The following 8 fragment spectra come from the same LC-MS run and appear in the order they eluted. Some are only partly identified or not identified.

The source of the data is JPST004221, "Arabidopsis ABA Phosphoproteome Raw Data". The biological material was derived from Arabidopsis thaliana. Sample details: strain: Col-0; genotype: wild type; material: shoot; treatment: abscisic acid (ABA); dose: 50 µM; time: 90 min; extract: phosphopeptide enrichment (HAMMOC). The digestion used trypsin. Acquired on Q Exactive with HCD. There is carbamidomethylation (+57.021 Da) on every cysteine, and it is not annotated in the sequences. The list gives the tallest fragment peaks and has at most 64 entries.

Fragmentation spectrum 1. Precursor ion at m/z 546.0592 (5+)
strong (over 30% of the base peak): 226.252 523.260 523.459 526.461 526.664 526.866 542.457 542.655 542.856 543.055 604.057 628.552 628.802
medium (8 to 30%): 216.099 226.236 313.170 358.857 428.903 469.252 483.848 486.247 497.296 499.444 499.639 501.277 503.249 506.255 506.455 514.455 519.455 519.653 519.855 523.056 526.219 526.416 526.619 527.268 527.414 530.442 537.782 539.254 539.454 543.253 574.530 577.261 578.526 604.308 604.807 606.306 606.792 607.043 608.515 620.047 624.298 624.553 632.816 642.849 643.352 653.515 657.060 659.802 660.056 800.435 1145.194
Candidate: TNSNNNHQHTLT(+79.97)PLHHNGKPQTR - 60%; else TNS(+79.97)NNNHQHTLTPLHHNGKPQTR - 15%; else TNSNNNHQHT(+79.97)LTPLHHNGKPQTR - 15%
The site of the modification is ambiguous.
Observed mass: 2725.260 Da
Ion assignments, assuming the first: 501.277 y(4), 800.435 y(7), 469.252 y(8)++, 313.170 y(8)+++, 537.782 y(9)++, 358.857 y(9)+++, 642.849 y(11)++, 428.903 y(11)+++, 606.306 y(15)+++, 216.099 b(2), 526.461 p-H3PO4^5, 542.457 p-H2O^5, 542.655 p-NH3^5, 526.664 p-H3PO4^5 iso1, 526.866 p-H3PO4^5 iso2, 542.856 p-NH3^5 iso1, 543.055 p-NH3^5 iso2, 543.253 p-NH3^5 iso3, 643.352 y(11)++ iso1

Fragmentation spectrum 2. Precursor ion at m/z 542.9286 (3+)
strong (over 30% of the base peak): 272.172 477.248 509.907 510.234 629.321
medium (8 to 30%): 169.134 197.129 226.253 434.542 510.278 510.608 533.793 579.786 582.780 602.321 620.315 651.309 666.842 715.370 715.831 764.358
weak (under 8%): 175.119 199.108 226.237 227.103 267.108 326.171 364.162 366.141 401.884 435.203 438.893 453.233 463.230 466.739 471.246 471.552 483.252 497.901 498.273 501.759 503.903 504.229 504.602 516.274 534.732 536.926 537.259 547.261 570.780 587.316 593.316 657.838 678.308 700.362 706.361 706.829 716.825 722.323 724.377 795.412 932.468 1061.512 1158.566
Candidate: VPEHASQRPVSS(+79.97)PR - 98%
Observed mass: 1625.764 Da
Stretches of unproven order: S6-R8, V10-S12
Ion assignments: 175.119 y(1), 272.172 y(2), 722.323 y(6), 547.261 y(9)++, 582.780 y(10)++, 651.309 y(11)++, 434.542 y(11)+++, 715.831 y(12)++, 764.358 y(13)++, 509.907 y(13)+++, 197.129 b(2), 326.171 b(3), 463.230 b(4), 453.233 b(8)++, 501.759 b(9)++, 678.308 b(12)++, 498.273 y(9)-H3PO4++, 533.793 y(10)-H3PO4++, 602.321 y(11)-H3PO4++, 666.842 y(12)-H3PO4++, 706.829 y(12)-H2O++, 715.370 y(13)-H3PO4++, 629.321 b(12)-H3PO4++, 169.134 a(2), 536.926 p-H2O+++, 537.259 p-NH3+++, 199.108 PE-CO internal, 227.103 PE internal, 267.108 EH internal, 364.162 PEH internal

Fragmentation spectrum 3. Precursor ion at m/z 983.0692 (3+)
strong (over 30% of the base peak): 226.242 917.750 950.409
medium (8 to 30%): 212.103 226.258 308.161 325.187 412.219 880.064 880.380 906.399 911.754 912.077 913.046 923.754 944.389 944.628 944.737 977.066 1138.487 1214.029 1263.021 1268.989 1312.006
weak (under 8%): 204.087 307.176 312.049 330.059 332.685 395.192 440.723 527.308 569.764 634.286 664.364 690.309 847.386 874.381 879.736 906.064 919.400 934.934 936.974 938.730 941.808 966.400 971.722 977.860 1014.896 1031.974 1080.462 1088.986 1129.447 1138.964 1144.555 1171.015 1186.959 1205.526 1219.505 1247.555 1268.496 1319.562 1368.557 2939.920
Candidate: NPLSYDTQGRDS(+79.97)S(+79.97)VEEESEHSHKR - 95%
Observed mass: 2946.186 Da
Stretches of unproven order: N1-P2, T7-Q8, G9-D11, S12-V14, S18-E19, S21-R24
Ion assignments: 527.308 y(4), 664.364 y(5), 332.685 y(5)++, 440.723 y(7)++, 569.764 y(9)++, 634.286 y(10)++, 1014.896 y(16)++, 1129.447 y(18)++, 1186.959 y(19)++, 1268.496 y(20)++, 1312.006 y(21)++, 1368.557 y(22)++, 212.103 b(2), 325.187 b(3), 412.219 b(4), 690.309 b(6), 1247.555 b(11), 1080.462 y(18)-H3PO4++, 1219.505 y(20)-H3PO4++, 1263.021 y(21)-H3PO4++, 1319.562 y(22)-H3PO4++, 307.176 b(3)-H2O, 308.161 b(3)-NH3, 395.192 b(4)-NH3, 950.409 p-H3PO4+++, 977.066 p-H2O+++, 1268.989 y(20)++ iso1

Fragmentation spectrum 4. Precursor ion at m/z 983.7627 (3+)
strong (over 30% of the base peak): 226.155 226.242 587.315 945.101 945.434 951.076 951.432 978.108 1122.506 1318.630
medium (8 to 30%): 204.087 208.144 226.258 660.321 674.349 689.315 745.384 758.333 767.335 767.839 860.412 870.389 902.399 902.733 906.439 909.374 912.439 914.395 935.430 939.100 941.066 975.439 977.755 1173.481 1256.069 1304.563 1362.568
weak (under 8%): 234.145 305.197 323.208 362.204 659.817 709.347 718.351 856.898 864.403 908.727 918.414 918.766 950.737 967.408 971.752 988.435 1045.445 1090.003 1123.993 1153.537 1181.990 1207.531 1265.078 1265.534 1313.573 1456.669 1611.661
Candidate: KPPPPPPHTSSSS(+79.97)SS(+79.97)PVFDDASPQQSK - 15%; else KPPPPPPHTS(+79.97)SSSSS(+79.97)PVFDDASPQQSK - 15%; else KPPPPPPHTSS(+79.97)SSSS(+79.97)PVFDDASPQQSK - 15%; else KPPPPPPHTSSS(+79.97)SSS(+79.97)PVFDDASPQQSK - 10%
The site of the modification is ambiguous.
Observed mass: 2948.266 Da
Ion assignments, assuming the first: 234.145 y(2), 362.204 y(3), 587.315 y(5), 674.349 y(6), 745.384 y(7), 860.412 y(8), 975.439 y(9), 1122.506 y(10), 1318.630 y(12), 659.817 y(12)++, 1362.568 y(25)++, 941.066 y(26)+++, 226.155 b(2), 323.208 b(3), 689.315 b(13)++, 914.395 b(17)++, 1045.445 b(19)++, 1181.990 b(22)++, 1313.573 y(25)-H3PO4++, 208.144 b(2)-H2O, 305.197 b(3)-H2O, 767.335 b(15)-H3PO4++, 1173.481 b(22)-NH3++, 977.755 p-H2O+++, 767.839 b(15)-H3PO4++ iso1

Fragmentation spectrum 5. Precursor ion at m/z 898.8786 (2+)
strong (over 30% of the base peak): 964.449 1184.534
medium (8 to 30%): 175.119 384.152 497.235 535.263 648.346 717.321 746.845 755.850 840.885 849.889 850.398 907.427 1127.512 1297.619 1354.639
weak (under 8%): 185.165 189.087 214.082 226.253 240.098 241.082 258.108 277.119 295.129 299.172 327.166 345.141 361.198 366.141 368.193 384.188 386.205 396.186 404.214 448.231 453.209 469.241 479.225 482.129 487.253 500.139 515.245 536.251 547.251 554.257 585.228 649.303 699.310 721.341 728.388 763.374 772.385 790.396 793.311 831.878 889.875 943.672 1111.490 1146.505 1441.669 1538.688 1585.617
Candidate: TSS(+79.97)SGIGYGGSDISSWR - 95%
Observed mass: 1795.743 Da
Stretches of unproven order: T1-S2, G10-S11
Ion assignments: 175.119 y(1), 361.198 y(2), 448.231 y(3), 535.263 y(4), 648.346 y(5), 763.374 y(6), 907.427 y(8), 964.449 y(9), 1127.512 y(10), 1184.534 y(11), 1297.619 y(12), 1354.639 y(13), 1441.669 y(14), 721.341 y(14)++, 189.087 b(2), 500.139 b(5), 755.850 y(15)-H3PO4++, 258.108 b(3)-H3PO4, 345.141 b(4)-H3PO4, 482.129 b(5)-H2O, 515.245 b(6)-H3PO4, 849.889 p-H3PO4++, 889.875 p-H2O++, 850.398 p-H3PO4++ iso1

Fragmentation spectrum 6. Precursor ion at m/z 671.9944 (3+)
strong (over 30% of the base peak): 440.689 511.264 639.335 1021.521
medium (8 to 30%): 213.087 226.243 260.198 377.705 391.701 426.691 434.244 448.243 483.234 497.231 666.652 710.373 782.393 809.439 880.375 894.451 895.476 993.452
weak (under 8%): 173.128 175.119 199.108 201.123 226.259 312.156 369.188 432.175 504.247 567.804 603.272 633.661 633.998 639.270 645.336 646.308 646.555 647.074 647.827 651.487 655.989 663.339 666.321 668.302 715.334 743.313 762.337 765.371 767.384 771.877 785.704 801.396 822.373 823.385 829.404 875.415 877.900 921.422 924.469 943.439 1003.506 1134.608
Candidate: KSVS(+79.97)FNHLPDVGYTELK - 90%; else KS(+79.97)VSFNHLPDVGYTELK - 10%
The site of the modification is ambiguous.
Observed mass: 2012.961 Da
Stretches of unproven order: S2-N6, G12-E15, L16-K17
Ion assignments, assuming the first: 260.198 y(2), 710.373 y(6), 809.439 y(7), 924.469 y(8), 1021.521 y(9), 511.264 y(9)++, 1134.608 y(10), 567.804 y(10)++, 943.439 y(16)++, 743.313 b(6), 880.375 b(7), 440.689 b(7)++, 993.452 b(8), 497.231 b(8)++, 603.272 b(10)++, 877.900 b(15)++, 1003.506 y(9)-H2O, 801.396 y(14)-H3PO4++, 894.451 y(16)-H3PO4++, 199.108 b(2)-NH3, 645.336 b(6)-H3PO4, 782.393 b(7)-H3PO4, 391.701 b(7)-H3PO4++, 432.175 b(7)-NH3++, 895.476 b(8)-H3PO4, 448.243 b(8)-H3PO4++, 639.335 p-H3PO4+++, 666.321 p-NH3+++, 213.087 PD internal, 312.156 PDV internal, 666.652 p-NH3+++ iso1

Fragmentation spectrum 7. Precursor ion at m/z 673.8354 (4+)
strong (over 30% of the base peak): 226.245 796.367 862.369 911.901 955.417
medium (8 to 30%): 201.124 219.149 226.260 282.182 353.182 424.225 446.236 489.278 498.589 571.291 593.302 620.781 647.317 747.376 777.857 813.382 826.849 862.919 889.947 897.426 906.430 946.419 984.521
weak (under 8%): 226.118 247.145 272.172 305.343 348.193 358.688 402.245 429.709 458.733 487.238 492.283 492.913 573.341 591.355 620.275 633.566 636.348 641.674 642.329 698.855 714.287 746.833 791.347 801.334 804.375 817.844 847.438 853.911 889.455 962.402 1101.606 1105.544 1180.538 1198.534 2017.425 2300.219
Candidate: FVTYPPPLSVPPSAPQS(+79.97)PNFSGGLR - 90%
Observed mass: 2691.312 Da
Stretches of unproven order: F1-V2, Y4-V10, P11-A14, P15-S17, P18-N19, G22-R25
Ion assignments: 402.245 y(4), 489.278 y(5), 636.348 y(6), 847.438 y(8), 424.225 y(8)++, 620.275 y(11)++, 796.367 y(15)++, 247.145 b(2), 348.193 b(3), 1101.606 b(10), 458.733 y(9)-H3PO4++, 571.291 y(11)-H3PO4++, 698.855 y(14)-H3PO4++, 747.376 y(15)-H3PO4++, 984.521 b(9)-H2O, 219.149 a(2), 353.182 PPSA internal, 492.283 PPPLS internal, 591.355 PPPLSV internal

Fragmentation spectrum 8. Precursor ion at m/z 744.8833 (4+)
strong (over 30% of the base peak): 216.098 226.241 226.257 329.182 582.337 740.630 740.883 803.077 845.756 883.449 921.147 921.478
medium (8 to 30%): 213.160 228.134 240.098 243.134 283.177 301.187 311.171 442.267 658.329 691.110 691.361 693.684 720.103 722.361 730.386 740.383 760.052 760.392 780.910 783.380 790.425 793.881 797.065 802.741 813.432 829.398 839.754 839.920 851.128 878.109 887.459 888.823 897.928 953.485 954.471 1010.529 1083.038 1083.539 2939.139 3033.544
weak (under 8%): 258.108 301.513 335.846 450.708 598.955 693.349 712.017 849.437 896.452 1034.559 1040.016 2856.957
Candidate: NTLLEQLSGLIHAPSVQFQHT(+79.97)PPVNR - 95%
Observed mass: 2975.504 Da
Stretches of unproven order: N1-T2, G9-L10, P14-Q19, H20-T21, P22-R26
Ion assignments: 582.337 y(5), 450.708 y(7)++, 793.881 y(13)++, 829.398 y(14)++, 897.928 y(15)++, 598.955 y(15)+++, 954.471 y(16)++, 693.349 y(18)+++, 1083.038 y(19)++, 722.361 y(19)+++, 760.052 y(20)+++, 802.741 y(21)+++, 845.756 y(22)+++, 883.449 y(23)+++, 921.147 y(24)+++, 691.110 y(24)++++, 216.098 b(2), 329.182 b(3), 442.267 b(4), 311.171 b(3)-H2O, 301.187 a(3), 740.383 p-H2O++++, 740.630 p-NH3++++, 228.134 VQ internal, 240.098 EQ-H2O internal, 243.134 LE internal, 258.108 EQ internal, 691.361 y(24)++++ iso1, 693.684 y(18)+++ iso1, 740.883 p-NH3++++ iso1, 760.392 y(20)+++ iso1, 803.077 y(21)+++ iso1, 921.478 y(24)+++ iso1, 1083.539 y(19)++ iso1